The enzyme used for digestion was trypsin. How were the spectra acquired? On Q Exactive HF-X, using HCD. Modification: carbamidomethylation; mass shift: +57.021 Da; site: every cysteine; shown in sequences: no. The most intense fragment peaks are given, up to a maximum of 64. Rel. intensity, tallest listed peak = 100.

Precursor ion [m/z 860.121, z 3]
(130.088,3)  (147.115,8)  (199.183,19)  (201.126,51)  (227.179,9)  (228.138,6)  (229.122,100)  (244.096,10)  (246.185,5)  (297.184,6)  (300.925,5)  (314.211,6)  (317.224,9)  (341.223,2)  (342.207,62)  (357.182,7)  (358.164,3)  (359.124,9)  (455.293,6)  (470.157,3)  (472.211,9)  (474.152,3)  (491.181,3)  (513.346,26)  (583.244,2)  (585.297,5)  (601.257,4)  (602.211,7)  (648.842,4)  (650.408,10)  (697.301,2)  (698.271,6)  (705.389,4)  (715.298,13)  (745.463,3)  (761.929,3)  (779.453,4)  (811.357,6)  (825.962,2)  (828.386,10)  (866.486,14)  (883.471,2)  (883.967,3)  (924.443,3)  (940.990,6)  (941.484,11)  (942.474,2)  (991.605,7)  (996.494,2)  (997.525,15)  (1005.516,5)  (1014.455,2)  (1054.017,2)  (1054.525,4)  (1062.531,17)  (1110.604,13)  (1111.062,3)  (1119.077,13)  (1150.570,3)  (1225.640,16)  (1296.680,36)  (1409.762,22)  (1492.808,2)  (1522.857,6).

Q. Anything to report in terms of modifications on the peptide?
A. No, nothing to report.

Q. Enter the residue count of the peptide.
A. 23 residues.

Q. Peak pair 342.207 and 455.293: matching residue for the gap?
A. The gap is 113.086, which matches leucine or isoleucine (L/I), residue mass 113.084.

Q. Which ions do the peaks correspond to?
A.
147.115 y1
246.185 y2
317.224 y3
513.346 y5
650.408 y6
779.453 y7
866.486 y8
997.525 y9
1110.604 y10
1225.640 y11
1296.680 y12
648.842 y12(2+)
1409.762 y13
705.389 y13(2+)
1522.857 y14
761.929 y14(2+)
825.962 y15(2+)
883.471 y16(2+)
940.990 y17(2+)
1005.516 y18(2+)
1062.531 y19(2+)
1119.077 y20(2+)
229.122 b2
342.207 b3
455.293 b4
130.088 y1-NH3
996.494 y18-H2O(2+)
1054.017 y19-NH3(2+)
201.126 a2
314.211 a3
199.183 internal-LI-CO
227.179 internal-LI
228.138 internal-IN
244.096 internal-NE
341.223 internal-IIN
357.182 internal-INE
359.124 internal-NED
472.211 internal-INED
474.152 internal-NEDD
883.967 y16(2+) iso1
941.484 y17(2+) iso1
1054.525 y19-NH3(2+) iso1

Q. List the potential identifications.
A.
1. DLIINEDDQLIADLMSEHPVAVK | 99%

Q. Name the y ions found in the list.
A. y1, y2, y3, y5, y6, y7, y8, y9, y10, y11, y12, y13, y14, y15, y16, y17, y18, y19 and y20.

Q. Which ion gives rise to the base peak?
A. At m/z 229.122 the ion is b2, which denotes the first 2 residues (DL), charge 1+.

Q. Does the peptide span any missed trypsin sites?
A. No missed cleavages.

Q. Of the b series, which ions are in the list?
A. b2, b3 and b4.